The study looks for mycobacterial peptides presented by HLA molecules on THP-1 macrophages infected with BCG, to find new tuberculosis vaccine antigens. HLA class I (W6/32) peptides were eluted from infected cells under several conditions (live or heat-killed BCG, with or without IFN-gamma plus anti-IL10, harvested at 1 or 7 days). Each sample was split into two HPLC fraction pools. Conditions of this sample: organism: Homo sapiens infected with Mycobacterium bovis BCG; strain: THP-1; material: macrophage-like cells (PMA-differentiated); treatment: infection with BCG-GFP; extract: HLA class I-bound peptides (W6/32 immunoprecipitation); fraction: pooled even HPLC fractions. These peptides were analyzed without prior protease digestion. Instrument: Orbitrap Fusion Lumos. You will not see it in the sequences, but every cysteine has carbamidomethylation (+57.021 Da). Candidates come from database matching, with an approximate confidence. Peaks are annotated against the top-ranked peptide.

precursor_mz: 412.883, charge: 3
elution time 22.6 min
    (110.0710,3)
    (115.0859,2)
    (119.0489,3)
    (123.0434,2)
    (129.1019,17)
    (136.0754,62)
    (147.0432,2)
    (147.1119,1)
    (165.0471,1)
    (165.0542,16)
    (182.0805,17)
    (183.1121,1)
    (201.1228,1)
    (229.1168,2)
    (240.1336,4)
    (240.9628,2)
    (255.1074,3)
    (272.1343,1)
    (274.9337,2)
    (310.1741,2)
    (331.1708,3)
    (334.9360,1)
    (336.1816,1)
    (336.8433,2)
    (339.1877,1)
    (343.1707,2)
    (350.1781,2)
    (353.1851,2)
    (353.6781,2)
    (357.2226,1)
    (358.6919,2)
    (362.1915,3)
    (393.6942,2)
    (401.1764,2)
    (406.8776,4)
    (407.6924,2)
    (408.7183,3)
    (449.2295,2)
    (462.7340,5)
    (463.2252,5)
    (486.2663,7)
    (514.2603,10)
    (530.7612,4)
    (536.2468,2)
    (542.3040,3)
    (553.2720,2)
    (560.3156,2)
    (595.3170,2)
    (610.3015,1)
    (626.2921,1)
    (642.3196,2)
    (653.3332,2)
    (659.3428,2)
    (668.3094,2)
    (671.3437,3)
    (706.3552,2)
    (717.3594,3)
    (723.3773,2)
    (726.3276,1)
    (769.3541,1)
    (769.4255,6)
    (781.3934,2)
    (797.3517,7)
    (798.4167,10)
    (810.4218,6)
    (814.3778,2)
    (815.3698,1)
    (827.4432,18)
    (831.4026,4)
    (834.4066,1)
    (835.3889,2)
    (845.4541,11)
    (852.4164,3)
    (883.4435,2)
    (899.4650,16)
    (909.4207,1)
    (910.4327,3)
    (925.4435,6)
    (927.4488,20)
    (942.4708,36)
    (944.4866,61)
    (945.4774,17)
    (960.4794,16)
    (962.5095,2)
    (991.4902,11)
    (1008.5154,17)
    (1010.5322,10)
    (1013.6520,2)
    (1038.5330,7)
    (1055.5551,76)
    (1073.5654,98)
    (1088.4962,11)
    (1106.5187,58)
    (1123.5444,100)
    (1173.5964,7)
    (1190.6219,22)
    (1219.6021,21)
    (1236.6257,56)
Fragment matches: 182.0805 y1 +Y; 310.1741 y2 +K; 595.3170 y4 +RE; 723.3773 y5 +Q; 362.1915 y5^2+; 852.4164 y6 +E; 1008.5154 y7 +R; 336.8433 y7^3+; 1123.5444 y8 +D; 229.1168 b2 +LD; 514.2603 b4 +RE; 642.3196 b5 +Q; 798.4167 b6 +R; 1055.5551 b8 +EK; 706.3552 y5-NH3; 353.1851 y5-H2O^2+; 353.6781 y5-NH3^2+; 834.4066 y6-H2O; 835.3889 y6-NH3; 991.4902 y7-NH3; 1106.5187 y8-NH3; 553.2720 y8-H2O^2+; 781.3934 b6-NH3; 910.4327 b7-NH3; 1038.5330 b8-NH3; 201.1228 a2; 357.2226 a3; 486.2663 a4; 406.8776 prec-H2O^3+; 1236.6257 prec; 272.1343 int DR; 401.1764 int DRE; 542.3040 int QREK; 136.0754 imm(Y)
Match: LDREQREKY
Chance of being right: 0.99
Modifications: none; Calculated monoisotopic mass: 1235.6258 Da; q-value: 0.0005; From protein: Proto-oncogene tyrosine-protein kinase receptor Ret (RET, P07949); Residues: 229-237; Measured neutral mass: 1235.627 Da; Order not fixed by the main ion series: none